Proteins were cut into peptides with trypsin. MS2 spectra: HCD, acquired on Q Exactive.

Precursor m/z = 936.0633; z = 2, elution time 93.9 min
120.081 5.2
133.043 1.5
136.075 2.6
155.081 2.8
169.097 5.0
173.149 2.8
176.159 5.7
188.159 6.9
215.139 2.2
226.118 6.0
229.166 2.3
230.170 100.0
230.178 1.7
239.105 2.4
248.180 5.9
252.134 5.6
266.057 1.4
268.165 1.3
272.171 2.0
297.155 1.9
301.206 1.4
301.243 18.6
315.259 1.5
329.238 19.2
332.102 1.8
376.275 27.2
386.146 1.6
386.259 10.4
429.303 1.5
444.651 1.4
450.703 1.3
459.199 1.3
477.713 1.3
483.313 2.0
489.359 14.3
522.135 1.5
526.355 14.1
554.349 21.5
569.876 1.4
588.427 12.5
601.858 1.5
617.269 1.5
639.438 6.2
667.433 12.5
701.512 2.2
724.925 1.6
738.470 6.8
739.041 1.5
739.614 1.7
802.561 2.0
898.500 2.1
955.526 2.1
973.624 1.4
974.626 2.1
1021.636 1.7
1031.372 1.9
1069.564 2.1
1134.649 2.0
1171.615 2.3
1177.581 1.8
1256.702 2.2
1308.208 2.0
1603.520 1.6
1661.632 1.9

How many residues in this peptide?
14 residues.

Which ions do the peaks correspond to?
376.275 = y1, 489.359 = y2, 588.427 = y3, 701.512 = y4, 802.561 = y5, 973.624 = y7, 329.238 = b1, 386.259 = b2, 483.313 = b3, 554.349 = b4, 667.433 = b5, 738.470 = b6, 898.500 = b7, 955.526 = b8, 1069.564 = b9, 301.243 = a1, 526.355 = a4, 639.438 = a5, 155.081 = int(GP), 169.097 = int(PA), 215.139 = int(TI), 226.118 = int(GPA), 332.102 = int(C[Carbamidomethyl]GN), 133.043 = imm. C(cam), 230.170 = whole tag

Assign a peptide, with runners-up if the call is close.
[TMT6plex]-VGPALAC[Carbamidomethyl]GNTIVLK[TMT6plex]
Match probability: 0.99

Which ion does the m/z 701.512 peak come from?
At m/z 701.512: y4, corresponding to the last 4 residues (IVLK), charge 1+.

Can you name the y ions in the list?
y1, y2, y3, y4, y5 and y7.